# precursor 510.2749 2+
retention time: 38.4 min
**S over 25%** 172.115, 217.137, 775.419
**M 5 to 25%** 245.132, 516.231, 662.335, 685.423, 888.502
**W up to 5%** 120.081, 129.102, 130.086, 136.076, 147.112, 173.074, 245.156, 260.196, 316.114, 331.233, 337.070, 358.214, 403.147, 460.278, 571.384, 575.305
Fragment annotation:
y1-H2O	129.10
y1-NH3	130.09
y1	147.11
a2	217.14
b2	245.13
y2	260.20
DEA internal	316.11
y3	331.23
b3	358.21
SDEA internal	403.15
y4	460.28
y5	575.31
y6	662.34
y7	775.42
y8	888.50
Peptide: MILSDEAIK
Estimated confidence: near certain, 99%
Elemental formula: C44H78N10O15S
Explained intensity: 83%
Bond coverage: 8 of 8
Species: Homo sapiens
Neutral mass: 1018.535 Da

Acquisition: The biological material was derived from Homo sapiens. Ion dissociation was performed by HCD.